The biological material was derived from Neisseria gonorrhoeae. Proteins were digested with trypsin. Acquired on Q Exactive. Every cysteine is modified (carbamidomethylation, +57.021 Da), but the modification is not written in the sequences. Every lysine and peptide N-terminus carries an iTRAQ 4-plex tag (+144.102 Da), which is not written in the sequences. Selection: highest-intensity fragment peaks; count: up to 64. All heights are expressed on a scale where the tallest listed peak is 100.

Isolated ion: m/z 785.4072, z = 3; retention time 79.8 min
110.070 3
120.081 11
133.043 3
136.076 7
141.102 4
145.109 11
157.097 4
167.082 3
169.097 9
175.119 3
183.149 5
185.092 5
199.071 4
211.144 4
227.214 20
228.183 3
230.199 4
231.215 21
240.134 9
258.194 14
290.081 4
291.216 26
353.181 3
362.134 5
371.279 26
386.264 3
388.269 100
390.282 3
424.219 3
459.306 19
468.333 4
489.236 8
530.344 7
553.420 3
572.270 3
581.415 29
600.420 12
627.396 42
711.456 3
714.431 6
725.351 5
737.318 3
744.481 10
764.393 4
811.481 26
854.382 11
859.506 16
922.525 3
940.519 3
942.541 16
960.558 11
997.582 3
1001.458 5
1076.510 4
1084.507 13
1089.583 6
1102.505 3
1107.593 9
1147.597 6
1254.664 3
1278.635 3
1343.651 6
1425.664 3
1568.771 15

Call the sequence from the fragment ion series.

With m/z 785.4072 and charge 3+, the precursor has a neutral mass of 2353.200 Da.

Here is the y series, read from the C-terminus and starting from water plus a proton (19.018):
y1 291.216: +272.198 = K(+144.10)
y2 388.269: +97.053 = P
y3 459.306: +71.037 = A
y4 530.344: +71.038 = A
y5 627.396: +97.052 = P
y6 714.431: +87.035 = S
y7 811.481: +97.050 = P
y8 940.519: +129.038 = E
The last y ion falls 1413.69 short of MH+, which corresponds to residues not identified by this step

b ladder, starting at 1.007 for a proton, read from the N-terminus:
b1 258.194: +257.187 = L/I with the terminal +144.10
b2 371.279: +113.085 = L/I
b3 468.333: +97.054 = P
b4 581.415: +113.082 = L/I
b5 744.481: +163.066 = Y
b6 859.506: +115.025 = D
b7 960.558: +101.052 = T
b8 1107.593: +147.035 = M(+15.99)
b9 1254.664: +147.071 = F

The complement of y 940.519 lies 160.03 from b 1254.664: C(+57.02)

The peptide in the match is LIPIYDTM[Oxidation]FCEPSPAAPK, at 2353.194 Da by calculation. Telling L from I takes more than these masses.

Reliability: 99%
Peak identities: imm. F 120.081; imm. C(cam) 133.043; imm. Y 136.076; internal PA-28 141.102; intact tag 145.109; internal PS-28 157.097; internal PS-18 167.082; internal PA 169.097; internal IP-28 183.149; internal PS 185.092; internal IP 211.144; a1 230.199; internal PAA 240.134; b1 258.194; internal CE 290.081; y1 291.216; internal PSPA 353.181; b2 371.279; y2 388.269; internal PSPAA 424.219; y3 459.306; b3 468.333; internal PIYD 489.236; y4 530.344; a4 553.420; b4 581.415; y5 627.396; y6 714.431; internal PIYDTM[Oxidation] 737.318; b5 744.481; y7 811.481; b6 859.506; y8 940.519; b7-18 942.541; b7 960.558; b8-18 1089.583; b8 1107.593; b9 1254.664
Likely interfering peptide: NNSHQEFTLQATLQPIVK/3 at m/z 786.10, with y2 390.282; y4 600.420; b5 725.351; b7 1001.458; b8 1102.505; b10 1343.651